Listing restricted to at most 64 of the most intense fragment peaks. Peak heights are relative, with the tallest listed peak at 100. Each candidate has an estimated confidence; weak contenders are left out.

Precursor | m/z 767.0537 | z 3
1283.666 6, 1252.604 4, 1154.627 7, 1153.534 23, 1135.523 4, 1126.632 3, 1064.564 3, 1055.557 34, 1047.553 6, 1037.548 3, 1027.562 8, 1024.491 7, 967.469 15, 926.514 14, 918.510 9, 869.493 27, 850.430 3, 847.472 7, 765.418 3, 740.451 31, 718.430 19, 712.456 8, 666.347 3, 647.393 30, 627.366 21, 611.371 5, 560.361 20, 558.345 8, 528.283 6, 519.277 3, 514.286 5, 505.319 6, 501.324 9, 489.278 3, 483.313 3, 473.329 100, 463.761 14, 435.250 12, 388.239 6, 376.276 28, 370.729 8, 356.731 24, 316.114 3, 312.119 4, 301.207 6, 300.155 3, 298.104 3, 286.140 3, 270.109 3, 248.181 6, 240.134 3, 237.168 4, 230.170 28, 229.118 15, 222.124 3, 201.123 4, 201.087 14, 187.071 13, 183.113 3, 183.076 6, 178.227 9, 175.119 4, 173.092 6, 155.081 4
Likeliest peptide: [TMT6plex]-ASLGS[Phospho]LEGEVEAEASSPK[TMT6plex], 99%
Molecular formula: C89[13C]8H162N21[15N]2O38P
Precursor mass error: -0.2 ppm
Matched intensity: 78%
Source protein: AHNAK nucleoprotein (Ahnak, E9Q616)
Location: 5521-5538
Taxon: Mus musculus
Precursor neutral mass: 2298.139 Da
Residues the ladder does not order: S5-E7
Matched peaks:
mz,ion
173.092,int EA-CO
183.076,int EA-H2O
183.113,int SL-H2O
187.071,int EG
201.087,int EA
201.123,int SL
229.118,int EV
230.170,tag ion
237.168,y2^2+
286.140,int GEV
298.104,int EGE-H2O
300.155,int LEG
301.207,b1
316.114,int EGE
376.276,y1
388.239,b2
473.329,y2
483.313,b3-H2O
501.324,b3
558.345,b4
560.361,y3
627.366,b5-H3PO4
647.393,y4
718.430,y5
740.451,b6-H3PO4
847.472,y6
869.493,b7-H3PO4
918.510,y7
926.514,b8-H3PO4
967.469,b7
1024.491,b8
1047.553,y8
1055.557,b9-H3PO4
1135.523,b9-H2O
1153.534,b9
1154.627,b10-H3PO4
1252.604,b10
1283.666,b11-H3PO4

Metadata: Species of origin: Mus musculus. Lysis, trypsin digestion, TMT labelling, pooling, Fe-NTA phosphopeptide enrichment; nanoLC C18 180 min gradient on Orbitrap Fusion Lumos, DDA with HCD MS2 in Orbitrap. Recorded for this sample: strain: mouse embryonic fibroblasts; material: cells; medium: 25 mM glucose medium; extract: Fe-NTA phosphopeptide enrichment; mixed genotypes: IRE1 knockout and IRE1 knockout with IRE1-HA re-expression. The proteins had been digested by trypsin. The mass spectrometer used was Orbitrap Fusion Lumos, with HCD as the fragmentation method.